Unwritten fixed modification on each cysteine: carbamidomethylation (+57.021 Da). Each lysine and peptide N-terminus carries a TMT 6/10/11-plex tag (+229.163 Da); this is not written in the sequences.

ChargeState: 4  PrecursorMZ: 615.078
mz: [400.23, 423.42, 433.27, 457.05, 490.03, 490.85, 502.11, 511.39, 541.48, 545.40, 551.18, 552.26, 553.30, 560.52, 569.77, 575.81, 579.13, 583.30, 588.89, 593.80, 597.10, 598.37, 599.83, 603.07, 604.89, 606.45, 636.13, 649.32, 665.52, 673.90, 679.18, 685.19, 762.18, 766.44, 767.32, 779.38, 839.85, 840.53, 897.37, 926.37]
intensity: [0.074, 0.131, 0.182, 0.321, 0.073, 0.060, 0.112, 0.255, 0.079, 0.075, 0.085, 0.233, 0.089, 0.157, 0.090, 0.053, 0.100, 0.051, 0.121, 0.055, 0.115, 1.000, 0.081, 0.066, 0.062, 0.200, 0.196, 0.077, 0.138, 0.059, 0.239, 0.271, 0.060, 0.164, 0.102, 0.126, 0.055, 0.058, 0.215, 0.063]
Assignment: RNDYVHALVAYFNIEFTR 99%
Modifications: only the fixed ones | Monoisotopic mass: 2456.2804 Da | Share of listed intensity explained: 51% | Bonds covered: 7 of 17 | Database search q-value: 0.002 | Neutral mass: 2456.283 Da | Order not fixed by the main ion series: R1-L8, V9-A10, F16-R18
Matched peaks:
423.42	y3
457.05	b10^3
545.40	y8^2
552.26	y4
553.30	y4 iso1
598.37	b13^3 or b3-NH3
599.83	b8^2
665.52	y5
685.19	b10^2
766.44	b11^2
779.38	y6
897.37	b13^2
926.37	y7

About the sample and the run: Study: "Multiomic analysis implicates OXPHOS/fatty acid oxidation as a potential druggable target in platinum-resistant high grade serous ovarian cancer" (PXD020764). Species sampled: Homo sapiens. Sample conditions: material: cells; health: high grade serous ovarian cancer; extract: acetyl-lysine peptide enrichment (acetylome); multiplexed conditions: cell line pairs (platinum-sensitive and resistant), carboplatin 8 h, 24 h or vehicle, plus bridge channel. Proteolysis: trypsin. Note that the data were acquired on Orbitrap Fusion with CID fragmentation. Fragments were measured at unit resolution, so match them within 0.5 m/z.